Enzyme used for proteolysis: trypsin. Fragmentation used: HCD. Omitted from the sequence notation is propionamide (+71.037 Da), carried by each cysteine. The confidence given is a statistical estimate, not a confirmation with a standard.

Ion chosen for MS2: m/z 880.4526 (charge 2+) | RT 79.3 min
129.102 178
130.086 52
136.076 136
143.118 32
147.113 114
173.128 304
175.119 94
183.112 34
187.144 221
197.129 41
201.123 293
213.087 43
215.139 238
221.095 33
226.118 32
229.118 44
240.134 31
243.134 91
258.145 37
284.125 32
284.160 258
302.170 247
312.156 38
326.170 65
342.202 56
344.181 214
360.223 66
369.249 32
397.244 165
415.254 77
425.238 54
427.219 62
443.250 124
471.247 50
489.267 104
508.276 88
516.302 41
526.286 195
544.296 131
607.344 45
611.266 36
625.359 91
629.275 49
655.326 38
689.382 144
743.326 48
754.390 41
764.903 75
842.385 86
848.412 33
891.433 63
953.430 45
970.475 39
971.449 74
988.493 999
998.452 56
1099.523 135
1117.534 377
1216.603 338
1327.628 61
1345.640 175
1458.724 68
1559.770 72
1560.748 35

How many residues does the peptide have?
It contains 16 residues.

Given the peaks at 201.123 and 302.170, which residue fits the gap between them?
A gap of 101.047 fits threonine (T), residue mass 101.048.

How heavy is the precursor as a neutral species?
It is 1758.891 Da, since (m/z − 1.00728) × 2 gives that value.

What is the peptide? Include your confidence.
TVTLEVEPSDSIENVK, secure

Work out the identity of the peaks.
147.113 -> y1, 360.223 -> y3, 489.267 -> y4, 689.382 -> y6, 891.433 -> y8, 988.493 -> y9, 1117.534 -> y10, 1216.603 -> y11, 1345.640 -> y12, 1458.724 -> y13, 1559.770 -> y14, 201.123 -> b2, 302.170 -> b3, 415.254 -> b4, 544.296 -> b5, 129.102 -> y1-H2O, 130.086 -> y1-NH3, 970.475 -> y9-H2O, 1099.523 -> y10-H2O, 1327.628 -> y12-H2O, 183.112 -> b2-H2O, 284.160 -> b3-H2O, 397.244 -> b4-H2O, 526.286 -> b5-H2O, 625.359 -> b6-H2O, 754.390 -> b7-H2O, 173.128 -> a2, 516.302 -> a5, 187.144 -> int TL-CO, 197.129 -> int TL-H2O, 215.139 -> int TL, 229.118 -> int EV, 243.134 -> int LE, 326.170 -> int VEP, 342.202 -> int LEV, 344.181 -> int TLE, 443.250 -> int VTLE, 471.247 -> int LEVE, 629.275 -> int PSDSIE

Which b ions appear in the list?
b2, b3, b4 and b5.